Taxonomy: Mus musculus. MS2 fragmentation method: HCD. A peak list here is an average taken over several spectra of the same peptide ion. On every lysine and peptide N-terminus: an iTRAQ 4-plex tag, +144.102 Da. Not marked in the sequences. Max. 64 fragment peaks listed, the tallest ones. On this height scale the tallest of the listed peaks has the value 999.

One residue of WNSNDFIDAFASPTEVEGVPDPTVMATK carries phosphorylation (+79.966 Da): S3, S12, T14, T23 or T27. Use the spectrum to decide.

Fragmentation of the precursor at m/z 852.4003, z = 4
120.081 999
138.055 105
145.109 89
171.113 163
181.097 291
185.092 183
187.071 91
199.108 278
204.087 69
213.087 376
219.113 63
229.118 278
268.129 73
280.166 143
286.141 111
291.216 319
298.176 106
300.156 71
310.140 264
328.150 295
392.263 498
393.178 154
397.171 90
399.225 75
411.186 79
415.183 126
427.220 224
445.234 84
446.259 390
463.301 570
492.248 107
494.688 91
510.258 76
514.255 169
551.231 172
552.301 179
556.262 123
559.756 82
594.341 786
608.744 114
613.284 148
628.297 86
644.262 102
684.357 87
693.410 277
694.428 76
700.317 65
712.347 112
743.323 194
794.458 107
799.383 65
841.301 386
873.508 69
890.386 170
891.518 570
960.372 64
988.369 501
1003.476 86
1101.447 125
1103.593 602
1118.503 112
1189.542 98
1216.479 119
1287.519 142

The peptide is WNS(ph)NDFIDAFASPTEVEGVPDPTVMATK, with the modification on S3. The evidence from b5 at 841.301, b6 at 988.369 and b9 at 1287.519 fits S3 and not S12. The fragment evidence, b5 at 841.301, b6 at 988.369 and b9 at 1287.519, agrees with S3 but not with T14. y7 at 891.518, b6 at 988.369 and y9 at 1103.593: consistent with S3, not with T23.

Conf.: very high
Identified fragments: {"120.081": "immonium F", "145.109": "cleaved tag", "171.113": "PT-28 internal", "181.097": "PT-18 internal", "185.092": "SP internal", "187.071": "DA internal", "199.108": "PT internal", "213.087": "PD internal", "219.113": "AF internal", "229.118": "ID internal", "268.129": "SPT-18 internal", "280.166": "PTV-18 internal", "286.141": "SPT internal", "291.216": "y1", "298.176": "PTV internal", "300.156": "IDA internal", "310.140": "PDP internal", "328.150": "PTE internal", "392.263": "y2", "411.186": "PDPT internal", "415.183": "SPTE internal", "427.220": "b2-18", "445.234": "b2", "446.259": "y7^2", "463.301": "y3", "510.258": "PDPTV internal", "514.255": "b3-98", "552.301": "y9^2", "556.262": "PTEVE internal", "594.341": "y4", "613.284": "PTEVEG internal", "628.297": "b4-98", "693.410": "y5", "743.323": "b5-98", "794.458": "y6", "841.301": "b5", "873.508": "y7-18", "890.386": "b6-98", "891.518": "y7", "960.372": "a6", "988.369": "b6", "1003.476": "b7-98", "1101.447": "b7", "1103.593": "y9", "1118.503": "b8-98", "1189.542": "b9-98", "1216.479": "b8", "1287.519": "b9"}